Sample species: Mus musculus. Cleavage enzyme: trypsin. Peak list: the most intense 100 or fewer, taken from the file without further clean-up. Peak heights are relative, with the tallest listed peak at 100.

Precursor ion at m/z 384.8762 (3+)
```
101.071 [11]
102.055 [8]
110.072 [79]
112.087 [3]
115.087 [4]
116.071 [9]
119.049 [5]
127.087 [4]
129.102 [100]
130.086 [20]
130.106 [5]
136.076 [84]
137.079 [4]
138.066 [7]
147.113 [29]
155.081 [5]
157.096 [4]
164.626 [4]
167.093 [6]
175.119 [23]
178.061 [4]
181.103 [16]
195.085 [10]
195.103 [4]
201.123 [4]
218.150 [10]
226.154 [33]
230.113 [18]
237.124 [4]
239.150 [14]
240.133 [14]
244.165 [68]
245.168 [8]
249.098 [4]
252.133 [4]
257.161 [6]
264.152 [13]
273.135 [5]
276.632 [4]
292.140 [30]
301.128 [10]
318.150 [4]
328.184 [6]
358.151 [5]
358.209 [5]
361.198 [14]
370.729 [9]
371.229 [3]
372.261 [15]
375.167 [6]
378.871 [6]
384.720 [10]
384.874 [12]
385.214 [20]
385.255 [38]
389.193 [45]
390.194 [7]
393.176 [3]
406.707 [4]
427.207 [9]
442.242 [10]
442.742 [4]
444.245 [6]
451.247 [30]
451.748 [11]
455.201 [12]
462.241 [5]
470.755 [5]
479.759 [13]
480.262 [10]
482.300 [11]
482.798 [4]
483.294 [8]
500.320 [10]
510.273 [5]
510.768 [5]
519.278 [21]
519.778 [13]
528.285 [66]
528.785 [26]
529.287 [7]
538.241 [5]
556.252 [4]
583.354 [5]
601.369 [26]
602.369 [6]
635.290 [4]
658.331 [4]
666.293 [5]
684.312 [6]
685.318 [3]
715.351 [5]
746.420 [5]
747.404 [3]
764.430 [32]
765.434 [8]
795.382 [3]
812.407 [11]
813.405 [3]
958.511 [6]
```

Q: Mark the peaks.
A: Q immonium at 101.07, H immonium at 110.07, internal PG-CO at 127.09, y1-H2O at 129.10, y1-NH3 at 130.09, y1-H2O+i at 130.11, Y immonium at 136.08, Y immonium+i at 137.08, y1 at 147.11, internal PG at 155.08, internal GH-CO at 167.09, internal GH at 195.09, b4^2 at 195.10, y2-H2O at 226.15, internal TQ at 230.11, y2 at 244.17, y2+i at 245.17, b3 at 252.13, internal QK at 257.16, internal HY-CO at 273.14, b5^2 at 276.63, internal PGH at 292.14, internal HY at 301.13, b6-H2O^2 at 318.15, internal GHY at 358.15, internal TQK at 358.21, a4 at 361.20, y3 at 372.26, internal YTQ-H2O at 375.17, precursor-H2O^3 at 378.87, precursor^3 at 384.87, b4 at 389.19, b4+i at 390.19, internal YTQ at 393.18, y7-H2O^2 at 442.24, y7-H2O^2+i at 442.74, y7^2 at 451.25, y7^2+i at 451.75, internal PGHY at 455.20, y8-H2O^2 at 470.76, y8^2 at 479.76, y8^2+i at 480.26, y4-NH3 at 483.29, y4 at 500.32, y9-H2O^2 at 519.28, y9-H2O^2+i at 519.78, y9^2 at 528.29, y9^2+i at 528.79, y9^2+2i at 529.29, internal PGHYT at 556.25, y5-H2O at 583.35, y5 at 601.37, y5+i at 602.37, b6-H2O at 635.29, internal PGHYTQ at 684.31, internal PGHYTQ+i at 685.32, y6-H2O at 746.42, y6-NH3 at 747.40, y6 at 764.43, y6+i at 765.43, y8 at 958.51

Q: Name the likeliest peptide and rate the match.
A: PPGHYTQKPK (confidence 99%)